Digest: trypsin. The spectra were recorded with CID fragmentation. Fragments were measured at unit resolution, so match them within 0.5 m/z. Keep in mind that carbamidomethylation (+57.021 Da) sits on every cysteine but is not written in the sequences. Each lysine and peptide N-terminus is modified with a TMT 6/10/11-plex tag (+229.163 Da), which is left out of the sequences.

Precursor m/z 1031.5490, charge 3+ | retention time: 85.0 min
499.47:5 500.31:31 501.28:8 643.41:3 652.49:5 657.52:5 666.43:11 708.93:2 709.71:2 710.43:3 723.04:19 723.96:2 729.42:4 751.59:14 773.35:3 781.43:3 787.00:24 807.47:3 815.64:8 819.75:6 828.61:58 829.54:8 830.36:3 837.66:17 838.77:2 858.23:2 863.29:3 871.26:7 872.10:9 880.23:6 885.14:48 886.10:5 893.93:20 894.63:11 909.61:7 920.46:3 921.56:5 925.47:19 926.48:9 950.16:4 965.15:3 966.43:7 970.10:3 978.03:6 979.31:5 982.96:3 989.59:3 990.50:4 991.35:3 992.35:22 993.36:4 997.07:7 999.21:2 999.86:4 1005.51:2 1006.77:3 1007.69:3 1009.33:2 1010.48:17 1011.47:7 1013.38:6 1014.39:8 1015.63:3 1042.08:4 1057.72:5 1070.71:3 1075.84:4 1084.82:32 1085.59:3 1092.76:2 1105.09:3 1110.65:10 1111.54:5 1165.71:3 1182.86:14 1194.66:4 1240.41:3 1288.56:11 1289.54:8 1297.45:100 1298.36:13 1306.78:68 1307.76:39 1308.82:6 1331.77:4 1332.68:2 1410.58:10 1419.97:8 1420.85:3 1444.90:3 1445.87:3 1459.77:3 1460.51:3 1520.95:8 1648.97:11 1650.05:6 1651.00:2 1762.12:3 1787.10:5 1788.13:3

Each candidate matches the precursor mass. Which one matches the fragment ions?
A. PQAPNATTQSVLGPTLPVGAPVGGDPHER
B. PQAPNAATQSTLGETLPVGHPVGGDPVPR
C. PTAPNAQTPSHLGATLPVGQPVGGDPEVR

The answer is C, PTAPNAQTPSHLGATLPVGQPVGGDPEVR. Matched b and y ions stand at 10 for A, 3 for B and 35 for C.

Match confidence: high, 99%
Fragment ions:
| m/z | ion |
|---|---|
| 499.47 | b3 |
| 500.31 | y4 |
| 501.28 | y4 M+1 |
| 666.43 | b11 2+ |
| 723.04 | b12 2+ or y22-H2O 3+ |
| 729.42 | y7 |
| 751.59 | b13 2+ |
| 781.43 | b6 |
| 787.00 | b14 2+ |
| 828.61 | y8 |
| 829.54 | y8 M+1 |
| 837.66 | b15 2+ |
| 885.14 | b16-H2O 2+ |
| 893.93 | b16 2+ |
| 909.61 | b7 |
| 925.47 | y9 |
| 926.48 | y9 M+1 |
| 950.16 | y19 2+ |
| 992.35 | b18 2+ |
| 1010.48 | b8 |
| 1011.47 | b8 M+1 |
| 1042.08 | y21 2+ |
| 1084.82 | b20 2+ |
| 1110.65 | y11 |
| 1111.54 | y11 M+1 |
| 1182.86 | b22 2+ |
| 1194.66 | b10 |
| 1297.45 | b25 2+ |
| 1306.78 | y13 |
| 1307.76 | y13 M+1 |
| 1331.77 | b11 |
| 1332.68 | b11 M+1 |
| 1410.58 | b27 2+ |
| 1419.97 | y14 |
| 1420.85 | y14 M+1 |
| 1444.90 | b12 |
| 1445.87 | b12 M+1 |
| 1520.95 | y15 |
| 1648.97 | y17 |
| 1650.05 | y17 M+1 |
| 1762.12 | y18 |
| 1787.10 | b16 |
| 1788.13 | b16 M+1 |